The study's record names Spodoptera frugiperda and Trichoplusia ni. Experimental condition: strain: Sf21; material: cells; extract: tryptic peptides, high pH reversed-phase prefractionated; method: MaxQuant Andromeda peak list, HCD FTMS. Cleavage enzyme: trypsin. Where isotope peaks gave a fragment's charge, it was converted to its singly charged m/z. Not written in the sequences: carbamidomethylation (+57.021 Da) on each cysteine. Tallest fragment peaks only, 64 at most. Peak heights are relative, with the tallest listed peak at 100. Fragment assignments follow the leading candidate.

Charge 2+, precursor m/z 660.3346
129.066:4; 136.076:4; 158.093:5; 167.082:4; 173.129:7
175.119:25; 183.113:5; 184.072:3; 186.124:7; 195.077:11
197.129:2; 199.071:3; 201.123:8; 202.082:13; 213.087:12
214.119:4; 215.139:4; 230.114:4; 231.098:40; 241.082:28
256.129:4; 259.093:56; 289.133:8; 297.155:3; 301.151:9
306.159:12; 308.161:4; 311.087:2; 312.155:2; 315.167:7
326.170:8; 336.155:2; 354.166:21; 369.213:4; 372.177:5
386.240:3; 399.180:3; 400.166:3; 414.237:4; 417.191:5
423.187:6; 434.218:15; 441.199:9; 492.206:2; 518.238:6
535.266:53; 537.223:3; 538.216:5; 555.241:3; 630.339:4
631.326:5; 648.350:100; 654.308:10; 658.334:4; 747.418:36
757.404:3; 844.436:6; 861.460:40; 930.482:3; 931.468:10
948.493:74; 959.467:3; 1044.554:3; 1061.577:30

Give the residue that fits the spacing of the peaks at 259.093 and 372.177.
That is a gap of 113.084, so it matches leucine or isoleucine (L/I) (residue mass 113.084).

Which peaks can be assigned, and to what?
158.093 = y1-NH3, 173.129 = int. LS-CO, 175.119 = y1, 183.113 = int. LS-H2O, 184.072 = int. SN-H2O, 186.124 = int. NV-CO, 197.129 = int. LT-H2O, 201.123 = int. LS, 202.082 = int. SN, 214.119 = int. NV, 215.139 = int. LT, 230.114 = int. TQ, 231.098 = a2, 241.082 = b2-H2O, 259.093 = b2, 289.133 = y2-NH3, 297.155 = int. LSN-H2O, 301.151 = int. SNV, 306.159 = y2, 315.167 = int. LSN, 354.166 = b3-H2O, 372.177 = b3, 414.237 = int. LSNV, 417.191 = y3-NH3, 434.218 = y3, 441.199 = b4-H2O, 518.238 = y4-NH3, 535.266 = y4, 555.241 = b5-H2O, 630.339 = y5-H2O, 631.326 = y5-NH3, 648.350 = y5, 654.308 = b6-H2O, 747.418 = y6, 844.436 = y7-NH3, 861.460 = y7, 930.482 = y8-H2O, 931.468 = y8-NH3, 948.493 = y8, 1044.554 = y9-NH3, 1061.577 = y9

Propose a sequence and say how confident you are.
1. EELSNVLTQMR (prob. 0.99)

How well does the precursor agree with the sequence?
Error -0.3 ppm vs. calculated m/z 660.3348.